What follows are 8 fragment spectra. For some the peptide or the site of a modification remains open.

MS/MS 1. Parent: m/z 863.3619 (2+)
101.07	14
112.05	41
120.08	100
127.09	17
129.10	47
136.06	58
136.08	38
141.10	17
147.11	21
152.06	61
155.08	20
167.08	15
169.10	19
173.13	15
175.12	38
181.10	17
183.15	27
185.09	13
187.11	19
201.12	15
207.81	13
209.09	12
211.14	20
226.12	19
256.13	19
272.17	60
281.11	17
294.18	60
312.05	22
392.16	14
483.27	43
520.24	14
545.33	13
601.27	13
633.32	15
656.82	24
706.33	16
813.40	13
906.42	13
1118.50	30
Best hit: TDPLT[Phospho]PDGTDLGNSDK
Certainty: 0.90
Calculated monoisotopic mass: 1724.7142 Da; Residues whose order the peaks leave open: T1-T5, P6-D7, G8-D10, G12-D15
Peak identities:
129.10,y1-18
147.11,y1
520.24,y5
601.27,y12-98^2+
633.32,y6
906.42,y9
1118.50,y11

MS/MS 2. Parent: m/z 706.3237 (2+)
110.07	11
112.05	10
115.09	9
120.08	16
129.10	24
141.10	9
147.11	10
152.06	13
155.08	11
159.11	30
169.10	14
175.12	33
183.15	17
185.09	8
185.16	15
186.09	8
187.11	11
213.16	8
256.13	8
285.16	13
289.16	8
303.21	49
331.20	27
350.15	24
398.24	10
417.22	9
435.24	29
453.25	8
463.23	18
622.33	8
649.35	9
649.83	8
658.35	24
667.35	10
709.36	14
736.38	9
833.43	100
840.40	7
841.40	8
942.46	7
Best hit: S[Phospho]SGGPLPSFNVGGR
Certainty: 0.50
Next best: SS[Phospho]GGPLPSFNVGGR 0.40
Localization is not certain.
Peak identities, assuming the first:
120.08,imm(F)
175.12,y1
289.16,y3
417.22,y8^2+
649.35,y6
736.38,y7
833.43,y8

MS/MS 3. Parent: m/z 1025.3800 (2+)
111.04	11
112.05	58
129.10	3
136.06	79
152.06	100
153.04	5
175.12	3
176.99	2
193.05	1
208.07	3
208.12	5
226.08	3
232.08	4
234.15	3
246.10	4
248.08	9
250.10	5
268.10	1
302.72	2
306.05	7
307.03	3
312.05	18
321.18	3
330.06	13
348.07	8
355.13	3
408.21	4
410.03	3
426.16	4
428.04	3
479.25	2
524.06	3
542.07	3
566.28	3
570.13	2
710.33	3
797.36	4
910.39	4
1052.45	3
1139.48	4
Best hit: ES[Phospho]SSAASISGS[Phospho]ESGSSASSSK
Certainty: 0.20
Next best: ESS[Phospho]SAASISGS[Phospho]ESGSSASSSK 0.20; ESSS[Phospho]AASISGS[Phospho]ESGSSASSSK 0.15; ES[Phospho]SSAASIS[Phospho]GSESGSSASSSK 0.05
Localization is not certain.
Peak identities, assuming the first:
129.10,y1-18
234.15,y2
321.18,y3
408.21,y4
479.25,y5
566.28,y6
710.33,y8
797.36,y9
1052.45,y12-98
1139.48,y13-98

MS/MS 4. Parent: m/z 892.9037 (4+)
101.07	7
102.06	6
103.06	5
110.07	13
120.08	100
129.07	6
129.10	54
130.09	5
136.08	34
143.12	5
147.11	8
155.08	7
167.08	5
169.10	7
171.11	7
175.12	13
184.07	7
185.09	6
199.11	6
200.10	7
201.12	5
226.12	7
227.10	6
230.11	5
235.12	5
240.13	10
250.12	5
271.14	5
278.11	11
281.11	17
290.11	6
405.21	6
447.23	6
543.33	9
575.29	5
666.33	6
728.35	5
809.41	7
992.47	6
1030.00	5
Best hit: GSYNYNTQAVNSLPHDHGLAPEIGGS[Phospho]PHQAGSGR
Certainty: 0.60
Peak identities:
101.07,imm(Q)
102.06,imm(E)
110.07,imm(H)
136.08,imm(Y)
175.12,y1
290.11,b3-18
405.21,y8^2+
447.23,y5
575.29,y6
666.33,y14-98^2+
809.41,y8
992.47,y11-98
1030.00,y21-98^2+

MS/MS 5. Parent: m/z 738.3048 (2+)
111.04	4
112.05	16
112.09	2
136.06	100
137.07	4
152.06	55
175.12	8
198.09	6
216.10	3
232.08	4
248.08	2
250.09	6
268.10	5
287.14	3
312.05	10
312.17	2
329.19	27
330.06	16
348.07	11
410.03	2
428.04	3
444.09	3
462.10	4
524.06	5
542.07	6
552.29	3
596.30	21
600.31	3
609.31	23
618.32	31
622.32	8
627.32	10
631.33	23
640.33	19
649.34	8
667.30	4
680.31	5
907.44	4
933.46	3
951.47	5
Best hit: GSAAATS[Phospho]RPTS[Phospho]PGR
Certainty: 0.45
Next best: GSAAAT[Phospho]SRPTS[Phospho]PGR 0.30; GSAAATSRPT[Phospho]S[Phospho]PGR 0.05
Localization is not certain.
Peak identities, assuming the first:
112.09,imm(R-17)
175.12,y1
198.09,b3-18
216.10,b3
287.14,b4
312.17,y3-17
329.19,y3
596.30,y6-98

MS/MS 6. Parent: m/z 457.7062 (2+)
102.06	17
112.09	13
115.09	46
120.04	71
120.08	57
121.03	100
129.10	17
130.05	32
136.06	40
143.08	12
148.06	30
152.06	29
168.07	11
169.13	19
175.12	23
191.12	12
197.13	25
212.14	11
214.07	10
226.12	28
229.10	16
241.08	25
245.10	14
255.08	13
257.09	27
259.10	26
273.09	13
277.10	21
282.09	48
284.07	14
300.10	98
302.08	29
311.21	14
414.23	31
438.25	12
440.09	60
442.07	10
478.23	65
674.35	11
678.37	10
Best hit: AAT[Phospho]LPM[Oxidation]SK
Certainty: 0.90
Calculated monoisotopic mass: 913.3980 Da; Residues whose order the peaks leave open: T3-L4, P5-K8
Peak identities:
115.09,a2
129.10,y1-18
143.08,b2
226.12,b3-98
414.23,y4-64
478.23,y4
674.35,y6-98

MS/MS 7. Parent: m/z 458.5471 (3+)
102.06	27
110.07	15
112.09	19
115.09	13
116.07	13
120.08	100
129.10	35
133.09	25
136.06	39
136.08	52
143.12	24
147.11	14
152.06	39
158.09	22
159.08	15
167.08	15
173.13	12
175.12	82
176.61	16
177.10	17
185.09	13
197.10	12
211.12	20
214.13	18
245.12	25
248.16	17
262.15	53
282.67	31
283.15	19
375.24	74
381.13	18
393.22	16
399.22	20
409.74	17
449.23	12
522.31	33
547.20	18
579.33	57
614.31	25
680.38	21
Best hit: GRS[Phospho]PSETGFISR
Certainty: 0.95
Calculated monoisotopic mass: 1372.6136 Da; Residues whose order the peaks leave open: G1-R2, P4-E6
Peak identities:
102.06,imm(E)
112.09,imm(R-17)
120.08,imm(F)
158.09,y1-17
159.08,int TG
167.08,int PS-18
175.12,y1
185.09,int PS
197.10,b2-17
214.13,b2
245.12,y2-17
262.15,y2
375.24,y3
381.13,b3
522.31,y4
547.20,b5-18
579.33,y5
680.38,y6

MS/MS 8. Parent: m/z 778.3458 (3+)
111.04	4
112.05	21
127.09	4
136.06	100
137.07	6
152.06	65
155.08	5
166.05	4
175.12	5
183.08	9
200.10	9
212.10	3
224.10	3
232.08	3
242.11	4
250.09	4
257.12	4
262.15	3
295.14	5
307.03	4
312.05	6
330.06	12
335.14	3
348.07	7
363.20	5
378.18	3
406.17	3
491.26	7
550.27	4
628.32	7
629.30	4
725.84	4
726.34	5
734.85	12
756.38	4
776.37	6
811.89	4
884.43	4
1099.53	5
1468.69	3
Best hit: AQGPSATAT[Phospho]PNSASQQQHQTSR
Certainty: 0.98
Calculated monoisotopic mass: 2332.0193 Da; Residues whose order the peaks leave open: A1-Q2, P4-T9, P10-N11, S12-A13, S14-Q15
Peak identities:
175.12,y1
183.08,b2-17
200.10,b2
224.10,int GPS-18
242.11,int GPS
257.12,b3
262.15,y2
363.20,y3
491.26,y4
550.27,y9^2+
628.32,y5
629.30,y11^2+
725.84,y13-18^2+
726.34,y13-17^2+
734.85,y13^2+
756.38,y6
776.37,y14-98^2+
811.89,y15-98^2+
884.43,y7
1099.53,y9
1468.69,y13

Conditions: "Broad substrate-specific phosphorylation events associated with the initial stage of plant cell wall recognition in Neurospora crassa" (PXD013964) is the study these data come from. The sample derives from Neurospora crassa. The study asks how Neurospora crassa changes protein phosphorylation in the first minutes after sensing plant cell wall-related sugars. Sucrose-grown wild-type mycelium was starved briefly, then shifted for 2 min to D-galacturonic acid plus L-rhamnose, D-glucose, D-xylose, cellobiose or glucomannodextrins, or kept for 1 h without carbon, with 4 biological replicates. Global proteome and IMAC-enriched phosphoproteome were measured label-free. Digestion: trypsin. Mass spectrometer used: Q Exactive.